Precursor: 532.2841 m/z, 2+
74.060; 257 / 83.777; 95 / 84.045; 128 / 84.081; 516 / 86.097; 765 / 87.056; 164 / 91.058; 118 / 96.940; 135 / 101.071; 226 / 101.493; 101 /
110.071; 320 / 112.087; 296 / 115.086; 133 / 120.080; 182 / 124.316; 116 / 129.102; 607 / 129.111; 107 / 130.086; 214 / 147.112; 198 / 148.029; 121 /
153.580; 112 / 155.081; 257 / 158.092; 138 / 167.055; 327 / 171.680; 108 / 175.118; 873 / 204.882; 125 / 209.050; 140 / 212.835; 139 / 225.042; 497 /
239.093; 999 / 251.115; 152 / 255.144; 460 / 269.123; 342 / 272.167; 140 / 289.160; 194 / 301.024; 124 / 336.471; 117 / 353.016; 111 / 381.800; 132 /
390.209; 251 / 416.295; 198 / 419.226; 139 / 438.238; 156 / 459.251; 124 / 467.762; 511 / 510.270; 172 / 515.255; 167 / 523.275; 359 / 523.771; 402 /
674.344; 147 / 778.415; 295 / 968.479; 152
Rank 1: ERFQLTNR
Chance of being right: 98%
Mods: none; Precursor mass error: -3.2 ppm; Bonds covered: 5 of 7; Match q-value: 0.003; From protein: HTH luxR-type domain-containing protein (NITMOv2_3419, A0A0K2GFT1); Position in protein: 141-148; Species: Nitrospira moscoviensis; Order not shown by the fragments: F3-L5
Assignments:
74.060: immonium T
84.045: immonium E-H2O
86.097: immonium L/I
87.056: immonium N
101.071: immonium Q
112.087: immonium R-NH3
120.080: immonium F
158.092: y1-NH3
175.118: y1
269.123: b2-NH3
289.160: y2
390.209: y3
459.251: y7-NH3(2+)
467.762: y7(2+)
523.275: precursor-H2O(2+)
523.771: precursor-NH3(2+)
778.415: y6

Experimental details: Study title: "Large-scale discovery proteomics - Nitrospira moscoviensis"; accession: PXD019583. Source species: Nitrospira moscoviensis. Sample details: run type: fraction series; strain: M-1; genome: NZ_CP011801.1; material: cells; medium: NOB mineral salts medium with nitrite; setting: membrane bioreactor, steady state; extract: soluble protein fraction, high pH reversed-phase fractionated; fraction: high pH fraction 3. The digesting enzyme was trypsin. Tandem mass spectra were obtained on Q Exactive.